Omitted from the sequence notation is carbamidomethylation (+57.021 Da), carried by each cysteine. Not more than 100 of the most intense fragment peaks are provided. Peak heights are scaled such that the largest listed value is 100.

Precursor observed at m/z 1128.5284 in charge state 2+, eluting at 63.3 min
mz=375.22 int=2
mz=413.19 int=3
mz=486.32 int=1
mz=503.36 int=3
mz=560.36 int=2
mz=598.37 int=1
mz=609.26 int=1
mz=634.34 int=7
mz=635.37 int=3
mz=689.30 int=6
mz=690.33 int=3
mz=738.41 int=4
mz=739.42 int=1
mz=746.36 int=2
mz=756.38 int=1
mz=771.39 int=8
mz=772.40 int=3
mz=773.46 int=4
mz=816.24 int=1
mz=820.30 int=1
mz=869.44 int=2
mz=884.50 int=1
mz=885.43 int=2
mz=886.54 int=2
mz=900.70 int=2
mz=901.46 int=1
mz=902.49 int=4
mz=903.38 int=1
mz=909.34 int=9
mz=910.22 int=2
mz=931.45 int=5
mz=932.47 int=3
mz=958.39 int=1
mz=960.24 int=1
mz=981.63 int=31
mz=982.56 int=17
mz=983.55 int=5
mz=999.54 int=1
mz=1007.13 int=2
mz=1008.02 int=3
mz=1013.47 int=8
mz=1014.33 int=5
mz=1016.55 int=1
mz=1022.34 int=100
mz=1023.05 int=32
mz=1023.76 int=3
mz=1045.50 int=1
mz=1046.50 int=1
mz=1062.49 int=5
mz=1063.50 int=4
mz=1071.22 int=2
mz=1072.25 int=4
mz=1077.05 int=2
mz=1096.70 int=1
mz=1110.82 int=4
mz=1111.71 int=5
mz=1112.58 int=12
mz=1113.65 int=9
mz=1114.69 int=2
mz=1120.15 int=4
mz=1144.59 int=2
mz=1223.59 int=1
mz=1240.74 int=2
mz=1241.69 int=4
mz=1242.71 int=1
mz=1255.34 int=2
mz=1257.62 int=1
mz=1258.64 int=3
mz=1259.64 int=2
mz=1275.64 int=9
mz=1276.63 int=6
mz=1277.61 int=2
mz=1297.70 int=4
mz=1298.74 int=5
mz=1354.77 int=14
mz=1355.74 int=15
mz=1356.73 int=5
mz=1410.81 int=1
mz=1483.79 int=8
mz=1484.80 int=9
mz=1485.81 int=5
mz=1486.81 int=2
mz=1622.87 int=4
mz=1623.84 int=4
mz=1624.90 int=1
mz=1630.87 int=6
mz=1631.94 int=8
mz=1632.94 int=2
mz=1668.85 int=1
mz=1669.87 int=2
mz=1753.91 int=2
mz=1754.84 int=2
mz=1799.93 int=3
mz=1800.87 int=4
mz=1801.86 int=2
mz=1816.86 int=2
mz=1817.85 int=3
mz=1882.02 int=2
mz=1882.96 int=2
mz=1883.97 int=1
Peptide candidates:
1) NVPEWFEGGQMPLHMQMPK | 0.99
Elemental formula: C101H150N26O27S3 | Calculated mass: 2255.0326 Da | Precursor mass error: +4.3 ppm | Share of listed intensity explained: 65% | Cleavages seen: 13 of 18 | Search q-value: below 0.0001 | Protein match: Large ribosomal subunit protein uL15 (rplO, U1GDN6) | Protein positions: 44-62 | Organism: Cutibacterium granulosum | Precursor neutral mass: 2255.042 Da | Residues the ladder does not order: N1-V2, P3-E4, P12-L13, M17-K19
Annotation: y4 = 503.36; y5 = 634.34; y5+i = 635.37; y6 = 771.39; y6+i = 772.40; b6 = 773.46; b7-NH3 = 885.43; b7 = 902.49; b7+i = 903.38; y15^2 = 909.34; a8 = 931.45; y8 = 981.63; y8+i = 982.56; b9 = 1016.55; y17^2 = 1022.34; y9 = 1112.58; y9+i = 1113.65; b10 = 1144.59; y10 = 1240.74; b11-NH3 = 1258.64; b11-NH3+i = 1259.64; b11 = 1275.64; b11+i = 1276.63; y11 = 1297.70; y12 = 1354.77; b12-NH3 = 1355.74; b12-NH3+i = 1356.73; y13 = 1483.79; y13+i = 1484.80; b13 = 1485.81; b13+i = 1486.81; b14 = 1622.87; y14 = 1630.87; b15 = 1753.91; b15+i = 1754.84; y15-NH3 = 1799.93; y15-NH3+i = 1800.87; y15 = 1816.86; y15+i = 1817.85; b16 = 1882.02; b16+i = 1882.96

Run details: Species of origin: Cutibacterium granulosum DSM 20700. Digestion enzyme: trypsin. Spectra from Orbitrap Fusion Lumos, fragmentation method CID. Expect fragment mass errors of up to 0.5 m/z.